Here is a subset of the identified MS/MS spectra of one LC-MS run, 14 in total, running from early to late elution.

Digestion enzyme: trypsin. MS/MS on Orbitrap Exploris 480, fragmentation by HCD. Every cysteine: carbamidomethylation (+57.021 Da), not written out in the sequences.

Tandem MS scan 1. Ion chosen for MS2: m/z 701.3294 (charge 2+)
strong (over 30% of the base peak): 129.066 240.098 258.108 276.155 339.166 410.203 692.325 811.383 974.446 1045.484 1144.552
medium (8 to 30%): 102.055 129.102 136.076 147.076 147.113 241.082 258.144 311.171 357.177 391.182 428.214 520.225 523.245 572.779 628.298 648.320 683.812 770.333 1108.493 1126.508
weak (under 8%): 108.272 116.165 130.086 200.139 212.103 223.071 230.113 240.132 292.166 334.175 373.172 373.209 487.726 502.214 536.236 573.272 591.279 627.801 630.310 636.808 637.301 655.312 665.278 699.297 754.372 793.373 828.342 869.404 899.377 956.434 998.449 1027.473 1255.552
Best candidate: EQVAYYKEDEK 99%
Calculated mass: 1400.6460 Da; Mass error: -1.2 ppm; Matched intensity: 85%
Interpreted peaks: 102.06 -> a1+ | 129.10 -> y1-H2O+ | 130.09 -> y1-NH3+ | 136.08 -> imm Y | 147.11 -> y1+ | 230.11 -> a2+ | 240.10 -> b2-H2O+ | 241.08 -> b2-NH3+ | 258.11 -> b2+ | 258.14 -> y2-H2O+ | 276.16 -> y2+ | 292.17 -> YK internal | 334.18 -> VAY internal | 339.17 -> b3-H2O+ | 357.18 -> b3+ | 373.17 -> y3-H2O+ | 391.18 -> y3+ | 410.20 -> b4-H2O+ | 428.21 -> b4+ | 487.73 -> y7++ | 502.21 -> y4-H2O+ | 520.23 -> y4+ | 523.25 -> y8++ | 536.24 -> YKED internal | 572.78 -> y9++ | 573.27 -> b5-H2O+ | 591.28 -> b5+ | 627.80 -> y10-H2O++ | 628.30 -> y10-NH3++ | 630.31 -> y5-H2O+ | 636.81 -> y10++ | 648.32 -> y5+ | 692.33 -> p-H2O++ | 793.37 -> y6-H2O+ | 811.38 -> y6+ | 956.43 -> y7-H2O+ | 974.45 -> y7+ | 1027.47 -> y8-H2O+ | 1045.48 -> y8+ | 1108.49 -> b9-H2O+ | 1126.51 -> b9+ | 1144.55 -> y9+ | 1255.55 -> b10+

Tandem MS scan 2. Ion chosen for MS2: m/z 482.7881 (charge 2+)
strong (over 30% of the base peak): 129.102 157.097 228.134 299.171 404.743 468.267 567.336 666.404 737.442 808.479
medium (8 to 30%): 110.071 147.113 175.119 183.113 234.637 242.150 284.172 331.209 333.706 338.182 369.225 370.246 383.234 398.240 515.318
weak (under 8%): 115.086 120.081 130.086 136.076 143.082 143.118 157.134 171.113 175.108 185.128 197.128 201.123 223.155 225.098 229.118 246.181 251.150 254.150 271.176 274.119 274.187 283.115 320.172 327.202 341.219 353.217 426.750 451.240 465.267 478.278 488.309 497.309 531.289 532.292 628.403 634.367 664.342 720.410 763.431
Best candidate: GVAAVVHGVR 99%
Calculated mass: 963.5614 Da; Mass error: +0.3 ppm; Matched intensity: 81%; Organism: Streptomyces albidoflavus
Interpreted peaks: 110.07 -> imm H | 115.09 -> AA-CO internal | 129.10 -> a2+ | 143.08 -> AA internal | 143.12 -> VA-CO internal | 157.10 -> b2+ | 171.11 -> VA internal | 175.12 -> y1+ | 228.13 -> b3+ | 242.15 -> VAA internal | 271.18 -> a4+ | 274.19 -> y2+ | 284.17 -> y5++ | 299.17 -> b4+ | 331.21 -> y3+ | 333.71 -> y6++ | 341.22 -> VAAV internal | 369.23 -> y7++ | 370.25 -> a5+ | 398.24 -> b5+ | 404.74 -> y8++ | 451.24 -> y4-NH3+ | 468.27 -> y4+ | 497.31 -> b6+ | 567.34 -> y5+ | 634.37 -> b7+ | 666.40 -> y6+ | 720.41 -> y7-NH3+ | 737.44 -> y7+ | 808.48 -> y8+

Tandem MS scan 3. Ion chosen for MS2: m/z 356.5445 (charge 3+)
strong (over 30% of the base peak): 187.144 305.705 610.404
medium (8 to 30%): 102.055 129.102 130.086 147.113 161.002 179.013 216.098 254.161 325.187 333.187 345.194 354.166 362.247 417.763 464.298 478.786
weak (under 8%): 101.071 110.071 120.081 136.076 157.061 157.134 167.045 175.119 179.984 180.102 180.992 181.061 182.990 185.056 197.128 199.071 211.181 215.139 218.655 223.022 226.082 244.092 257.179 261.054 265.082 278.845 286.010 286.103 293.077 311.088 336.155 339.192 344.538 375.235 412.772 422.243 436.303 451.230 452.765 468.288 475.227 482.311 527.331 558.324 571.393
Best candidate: NETIPRPIK 99%
Calculated mass: 1066.6135 Da; Mass error: -1.7 ppm; Matched intensity: 46%; Organism: Streptomyces albidoflavus
Interpreted peaks: 102.06 -> imm E | 129.10 -> y1-H2O+ | 130.09 -> y1-NH3+ | 147.11 -> y1+ | 216.10 -> a2+ | 226.08 -> b2-H2O+ | 244.09 -> b2+ | 257.18 -> y4++ | 305.71 -> y5++ | 362.25 -> y6++ | 412.77 -> y7++ | 464.30 -> IPRP internal | 468.29 -> y8-H2O++ | 610.40 -> y5+

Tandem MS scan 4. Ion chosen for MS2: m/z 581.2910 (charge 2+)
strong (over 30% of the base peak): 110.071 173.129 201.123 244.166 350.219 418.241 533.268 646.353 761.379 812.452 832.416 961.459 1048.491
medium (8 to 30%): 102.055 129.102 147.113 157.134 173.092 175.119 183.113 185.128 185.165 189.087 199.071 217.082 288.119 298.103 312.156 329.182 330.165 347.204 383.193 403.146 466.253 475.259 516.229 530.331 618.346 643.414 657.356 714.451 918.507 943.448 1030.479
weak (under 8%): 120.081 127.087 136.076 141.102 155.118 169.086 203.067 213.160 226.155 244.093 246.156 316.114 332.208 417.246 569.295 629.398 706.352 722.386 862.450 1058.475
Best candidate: LSEADIDATAR 99%
Calculated mass: 1160.5673 Da; Mass error: +0.1 ppm; Matched intensity: 62%; Organism: Streptomyces albidoflavus
Interpreted peaks: 102.06 -> imm E | 173.09 -> AT internal | 173.13 -> a2+ | 175.12 -> y1+ | 183.11 -> b2-H2O+ | 189.09 -> SE-CO internal | 199.07 -> SE-H2O internal | 201.12 -> b2+ | 217.08 -> SE internal | 246.16 -> y2+ | 288.12 -> SEA internal | 298.10 -> EAD-H2O internal | 312.16 -> b3-H2O+ | 316.11 -> EAD internal | 330.17 -> b3+ | 347.20 -> y3+ | 383.19 -> b4-H2O+ | 403.15 -> SEAD internal | 418.24 -> y4+ | 516.23 -> b5+ | 533.27 -> y5+ | 646.35 -> y6+ | 761.38 -> y7+ | 832.42 -> y8+ | 943.45 -> y9-H2O+ | 961.46 -> y9+ | 1030.48 -> y10-H2O+ | 1048.49 -> y10+

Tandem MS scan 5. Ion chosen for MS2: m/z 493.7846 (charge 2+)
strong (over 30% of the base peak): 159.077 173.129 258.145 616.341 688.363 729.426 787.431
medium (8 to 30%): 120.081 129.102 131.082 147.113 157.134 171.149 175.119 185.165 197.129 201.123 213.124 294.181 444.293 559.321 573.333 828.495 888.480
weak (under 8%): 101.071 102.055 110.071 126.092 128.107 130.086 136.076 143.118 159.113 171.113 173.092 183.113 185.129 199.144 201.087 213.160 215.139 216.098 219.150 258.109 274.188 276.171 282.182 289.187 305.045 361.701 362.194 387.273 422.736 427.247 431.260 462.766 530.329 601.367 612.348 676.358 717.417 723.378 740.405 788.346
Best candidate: SAVIGDAVVR 99%
Calculated mass: 985.5556 Da; Mass error: -1.0 ppm; Matched intensity: 39%; Organism: Streptomyces albidoflavus
Interpreted peaks: 131.08 -> a2+ | 159.08 -> b2+ | 175.12 -> y1+ | 258.15 -> b3+ | 274.19 -> y2+ | 444.29 -> y4+ | 559.32 -> y5+ | 616.34 -> y6+ | 729.43 -> y7+ | 828.50 -> y8+

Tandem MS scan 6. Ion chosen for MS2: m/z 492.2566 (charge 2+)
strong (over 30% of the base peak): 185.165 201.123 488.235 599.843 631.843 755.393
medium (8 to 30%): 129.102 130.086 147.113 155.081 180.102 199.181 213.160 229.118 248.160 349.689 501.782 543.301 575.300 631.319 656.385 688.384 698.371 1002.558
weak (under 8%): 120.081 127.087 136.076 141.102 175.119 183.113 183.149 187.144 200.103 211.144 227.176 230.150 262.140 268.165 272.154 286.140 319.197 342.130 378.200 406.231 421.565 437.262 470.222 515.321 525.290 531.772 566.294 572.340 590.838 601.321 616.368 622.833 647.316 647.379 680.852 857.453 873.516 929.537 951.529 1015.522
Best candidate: DLGPLPEDK 99%
Calculated mass: 982.4971 Da; Mass error: +1.5 ppm; Matched intensity: 42%
Interpreted peaks: 129.10 -> y1-H2O+ | 130.09 -> y1-NH3+ | 147.11 -> y1+ | 201.12 -> a2+ | 229.12 -> b2+ | 262.14 -> y2+ | 268.17 -> LGP internal | 286.14 -> b3+ | 342.13 -> PED internal | 349.69 -> y6++ | 378.20 -> y7++ | 470.22 -> y4-H2O+ | 488.24 -> y4+ | 601.32 -> y5+ | 698.37 -> y6+ | 755.39 -> y7+

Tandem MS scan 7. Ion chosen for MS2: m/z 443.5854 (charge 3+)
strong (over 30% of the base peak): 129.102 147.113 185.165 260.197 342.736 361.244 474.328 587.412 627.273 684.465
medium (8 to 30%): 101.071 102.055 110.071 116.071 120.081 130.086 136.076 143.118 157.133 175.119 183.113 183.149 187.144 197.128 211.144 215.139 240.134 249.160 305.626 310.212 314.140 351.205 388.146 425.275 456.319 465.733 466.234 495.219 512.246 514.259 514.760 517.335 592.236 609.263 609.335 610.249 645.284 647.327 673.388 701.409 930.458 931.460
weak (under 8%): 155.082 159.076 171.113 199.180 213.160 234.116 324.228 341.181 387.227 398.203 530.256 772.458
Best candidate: EKTGNDPIITLK 99%
Calculated mass: 1327.7347 Da; Mass error: -0.3 ppm; Matched intensity: 60%; Organism: Streptomyces albidoflavus
Interpreted peaks: 102.06 -> a1+ | 129.10 -> y1-H2O+ | 130.09 -> y1-NH3+ | 147.11 -> y1+ | 159.08 -> TG internal | 183.15 -> PI-CO internal | 187.14 -> IT-CO internal | 197.13 -> IT-H2O internal | 211.14 -> PI internal | 215.14 -> IT internal | 240.13 -> b2-H2O+ | 260.20 -> y2+ | 314.14 -> b6-H2O++ | 324.23 -> PII internal | 341.18 -> b3-H2O+ | 342.74 -> y6++ | 361.24 -> y3+ | 388.15 -> TGND internal | 398.20 -> b4-H2O+ | 425.28 -> PIIT internal | 456.32 -> y4-H2O+ | 474.33 -> y4+ | 512.25 -> b5-H2O+ | 530.26 -> b5+ | 587.41 -> y5+ | 627.27 -> b6-H2O+ | 645.28 -> b6+ | 684.47 -> y6+

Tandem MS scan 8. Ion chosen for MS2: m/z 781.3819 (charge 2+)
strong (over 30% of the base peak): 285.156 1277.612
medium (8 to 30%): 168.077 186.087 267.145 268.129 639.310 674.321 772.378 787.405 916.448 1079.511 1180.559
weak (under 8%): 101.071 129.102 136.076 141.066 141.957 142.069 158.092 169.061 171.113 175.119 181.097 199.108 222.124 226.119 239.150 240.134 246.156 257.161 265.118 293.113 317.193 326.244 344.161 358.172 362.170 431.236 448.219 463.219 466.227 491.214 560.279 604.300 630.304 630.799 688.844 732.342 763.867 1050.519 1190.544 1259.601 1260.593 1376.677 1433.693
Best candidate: QGVPTYELNENAAR 99%
Calculated mass: 1560.7532 Da; Mass error: -2.6 ppm; Matched intensity: 92%
Interpreted peaks: 101.07 -> a1+ | 136.08 -> imm Y | 158.09 -> a2+ | 168.08 -> b2-H2O+ | 169.06 -> b2-NH3+ | 171.11 -> PT-CO internal | 175.12 -> y1+ | 181.10 -> PT-H2O internal | 186.09 -> b2+ | 199.11 -> PT internal | 246.16 -> y2+ | 257.16 -> a3+ | 265.12 -> TY internal | 267.15 -> b3-H2O+ | 268.13 -> b3-NH3+ | 285.16 -> b3+ | 293.11 -> YE internal | 317.19 -> y3+ | 344.16 -> PTY-H2O internal | 362.17 -> PTY internal | 431.24 -> y4+ | 466.23 -> b5-NH3+ | 491.21 -> PTYE internal | 560.28 -> y5+ | 604.30 -> PTYEL internal | 630.30 -> y11-H2O++ | 630.80 -> y11-NH3++ | 639.31 -> y11++ | 674.32 -> y6+ | 688.84 -> y12++ | 772.38 -> p-H2O++ | 787.41 -> y7+ | 916.45 -> y8+ | 1079.51 -> y9+ | 1180.56 -> y10+ | 1259.60 -> y11-H2O+ | 1260.59 -> y11-NH3+ | 1277.61 -> y11+ | 1376.68 -> y12+ | 1433.69 -> y13+

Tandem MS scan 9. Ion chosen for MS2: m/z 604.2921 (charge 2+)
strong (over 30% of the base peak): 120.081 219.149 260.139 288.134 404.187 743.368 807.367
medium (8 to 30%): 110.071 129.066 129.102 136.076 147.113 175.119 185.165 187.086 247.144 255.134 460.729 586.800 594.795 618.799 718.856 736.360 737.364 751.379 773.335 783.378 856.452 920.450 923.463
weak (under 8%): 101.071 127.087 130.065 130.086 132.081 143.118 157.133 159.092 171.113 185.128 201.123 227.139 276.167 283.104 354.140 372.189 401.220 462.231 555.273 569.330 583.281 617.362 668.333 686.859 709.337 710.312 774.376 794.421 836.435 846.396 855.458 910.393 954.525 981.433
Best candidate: TWLPTM(+15.99)GETR 99%
Calculated mass: 1206.5703 Da; Mass error: -0.5 ppm; Matched intensity: 48%
Interpreted peaks: 159.09 -> imm W | 175.12 -> y1+ | 260.14 -> a2+ | 276.17 -> y2+ | 288.13 -> b2+ | 372.19 -> y7-CH4SO++ | 401.22 -> b3+ | 404.19 -> y7++ | 460.73 -> y8++ | 462.23 -> y4+ | 710.31 -> y6+ | 743.37 -> y7-CH4SO+ | 807.37 -> y7+ | 856.45 -> y8-CH4SO+ | 920.45 -> y8+

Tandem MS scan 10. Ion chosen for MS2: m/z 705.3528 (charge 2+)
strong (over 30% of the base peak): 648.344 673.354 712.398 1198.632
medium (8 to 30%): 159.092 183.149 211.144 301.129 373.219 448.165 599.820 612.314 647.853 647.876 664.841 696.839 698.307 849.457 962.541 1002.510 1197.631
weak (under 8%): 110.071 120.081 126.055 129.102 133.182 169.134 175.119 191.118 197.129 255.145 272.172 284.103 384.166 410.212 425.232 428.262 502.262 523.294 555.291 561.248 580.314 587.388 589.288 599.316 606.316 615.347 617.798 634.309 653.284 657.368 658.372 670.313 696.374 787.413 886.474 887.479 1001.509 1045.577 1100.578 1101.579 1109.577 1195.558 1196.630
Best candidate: WNM(+15.99)LHPLETPR 99%
Calculated mass: 1408.6922 Da; Mass error: -0.8 ppm; Matched intensity: 44%
Interpreted peaks: 110.07 -> imm H | 159.09 -> imm W | 175.12 -> y1+ | 255.15 -> y2-NH3+ | 272.17 -> y2+ | 284.10 -> b2-NH3+ | 301.13 -> b2+ | 373.22 -> y3+ | 384.17 -> b3-CH4SO+ | 425.23 -> y7++ | 448.17 -> b3+ | 502.26 -> y4+ | 523.29 -> y9-CH4SO++ | 555.29 -> y9++ | 561.25 -> b4+ | 580.31 -> y10-CH4SO++ | 612.31 -> y10++ | 615.35 -> y5+ | 634.31 -> b5-CH4SO+ | 670.31 -> a5+ | 673.35 -> p-CH4SO++ | 696.84 -> p-NH3++ | 698.31 -> b5+ | 712.40 -> y6+ | 849.46 -> y7+ | 962.54 -> y8+ | 1045.58 -> y9-CH4SO+ | 1109.58 -> y9+

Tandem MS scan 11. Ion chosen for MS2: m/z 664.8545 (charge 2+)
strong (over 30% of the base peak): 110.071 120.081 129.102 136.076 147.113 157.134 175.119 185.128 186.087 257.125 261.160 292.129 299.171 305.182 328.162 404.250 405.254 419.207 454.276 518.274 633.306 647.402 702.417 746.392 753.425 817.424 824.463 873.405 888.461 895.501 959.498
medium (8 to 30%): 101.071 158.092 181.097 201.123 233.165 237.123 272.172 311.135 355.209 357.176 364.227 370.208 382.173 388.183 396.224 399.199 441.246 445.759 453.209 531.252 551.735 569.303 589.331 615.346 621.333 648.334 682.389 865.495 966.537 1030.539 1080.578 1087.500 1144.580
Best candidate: IANAAASLDVPMR 99%
Calculated mass: 1327.6918 Da; Mass error: +2.0 ppm; Matched intensity: 28%
Interpreted peaks: 157.13 -> a2+ | 158.09 -> y1-NH3+ | 175.12 -> y1+ | 185.13 -> b2+ | 257.13 -> ANA internal | 299.17 -> b3+ | 328.16 -> ANAA internal | 370.21 -> b4+ | 441.25 -> b5+ | 817.42 -> y7+ | 888.46 -> y8+ | 959.50 -> y9+ | 1030.54 -> y10+ | 1144.58 -> y11+

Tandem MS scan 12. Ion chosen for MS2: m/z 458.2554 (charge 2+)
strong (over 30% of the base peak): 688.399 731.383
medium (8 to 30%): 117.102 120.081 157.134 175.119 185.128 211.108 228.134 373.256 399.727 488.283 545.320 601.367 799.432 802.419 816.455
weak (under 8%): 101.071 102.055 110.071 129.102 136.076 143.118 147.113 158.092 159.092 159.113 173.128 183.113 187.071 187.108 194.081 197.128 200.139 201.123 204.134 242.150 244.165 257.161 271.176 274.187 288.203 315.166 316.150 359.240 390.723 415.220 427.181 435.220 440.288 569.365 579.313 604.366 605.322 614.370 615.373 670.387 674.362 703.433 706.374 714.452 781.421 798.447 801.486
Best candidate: LAGEWALR 99%
Calculated mass: 914.4974 Da; Mass error: -1.3 ppm; Matched intensity: 33%
Interpreted peaks: 102.06 -> imm E | 157.13 -> a2+ | 158.09 -> y1-NH3+ | 159.09 -> imm W | 175.12 -> y1+ | 185.13 -> b2+ | 242.15 -> b3+ | 271.18 -> y2-NH3+ | 288.20 -> y2+ | 359.24 -> y3+ | 545.32 -> y4+ | 674.36 -> y5+ | 731.38 -> y6+ | 802.42 -> y7+

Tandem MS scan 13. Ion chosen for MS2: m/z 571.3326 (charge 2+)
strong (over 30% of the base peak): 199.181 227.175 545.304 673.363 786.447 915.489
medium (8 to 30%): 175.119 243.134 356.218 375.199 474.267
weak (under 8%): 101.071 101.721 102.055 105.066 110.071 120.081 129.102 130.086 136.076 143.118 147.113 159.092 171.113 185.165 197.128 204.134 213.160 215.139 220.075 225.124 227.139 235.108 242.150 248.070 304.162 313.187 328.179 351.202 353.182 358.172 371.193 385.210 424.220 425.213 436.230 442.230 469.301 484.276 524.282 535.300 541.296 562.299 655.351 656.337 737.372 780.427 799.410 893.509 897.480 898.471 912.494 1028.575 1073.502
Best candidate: LIELQAVAER 99%
Calculated mass: 1140.6503 Da; Mass error: +0.3 ppm; Matched intensity: 85%; Organism: Streptomyces albidoflavus
Interpreted peaks: 101.07 -> imm Q | 102.06 -> imm E | 143.12 -> AV-CO internal | 171.11 -> AV internal | 175.12 -> y1+ | 199.18 -> a2+ | 215.14 -> IE-CO internal | 225.12 -> IE-H2O internal | 227.18 -> b2+ | 242.15 -> LQ internal | 243.13 -> IE internal | 304.16 -> y2+ | 313.19 -> LQA internal | 328.18 -> y6-H2O++ | 353.18 -> ELQ-H2O internal | 356.22 -> b3+ | 358.17 -> y3-NH3+ | 371.19 -> ELQ internal | 375.20 -> y3+ | 385.21 -> y7-NH3++ | 442.23 -> ELQA internal | 469.30 -> b4+ | 474.27 -> y4+ | 484.28 -> IELQ internal | 545.30 -> y5+ | 655.35 -> y6-H2O+ | 656.34 -> y6-NH3+ | 673.36 -> y6+ | 786.45 -> y7+ | 897.48 -> y8-H2O+ | 898.47 -> y8-NH3+ | 915.49 -> y8+ | 1028.58 -> y9+

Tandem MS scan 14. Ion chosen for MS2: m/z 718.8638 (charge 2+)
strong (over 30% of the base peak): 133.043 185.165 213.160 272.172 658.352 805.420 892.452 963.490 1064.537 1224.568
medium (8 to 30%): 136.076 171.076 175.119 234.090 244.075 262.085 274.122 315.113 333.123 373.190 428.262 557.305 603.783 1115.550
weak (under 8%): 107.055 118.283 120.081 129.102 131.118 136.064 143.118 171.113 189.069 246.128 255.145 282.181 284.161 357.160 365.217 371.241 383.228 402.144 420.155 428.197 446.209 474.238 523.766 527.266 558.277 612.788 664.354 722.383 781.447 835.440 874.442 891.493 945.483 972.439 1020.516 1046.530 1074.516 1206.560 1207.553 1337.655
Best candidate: VLCTASFTEGVPR 99%
Calculated mass: 1435.7129 Da; Mass error: +0.1 ppm; Matched intensity: 87%; Organism: Streptomyces albidoflavus
Interpreted peaks: 120.08 -> imm F | 133.04 -> imm C(cam) | 175.12 -> y1+ | 185.17 -> a2+ | 213.16 -> b2+ | 234.09 -> CT-CO internal | 244.08 -> CT-H2O internal | 246.13 -> LC-CO internal | 255.15 -> y2-NH3+ | 262.09 -> CT internal | 272.17 -> y2+ | 274.12 -> LC internal | 315.11 -> CTA-H2O internal | 333.12 -> CTA internal | 371.24 -> y3+ | 373.19 -> b3+ | 420.16 -> CTAS internal | 428.26 -> y4+ | 446.21 -> LCTA internal | 474.24 -> b4+ | 523.77 -> y10-H2O++ | 527.27 -> b5-H2O+ | 557.31 -> y5+ | 603.78 -> y11-H2O++ | 612.79 -> y11++ | 658.35 -> y6+ | 805.42 -> y7+ | 874.44 -> y8-H2O+ | 892.45 -> y8+ | 945.48 -> y9-H2O+ | 963.49 -> y9+ | 1046.53 -> y10-H2O+ | 1064.54 -> y10+ | 1206.56 -> y11-H2O+ | 1207.55 -> y11-H2O+ 13C | 1224.57 -> y11+ | 1337.66 -> y12+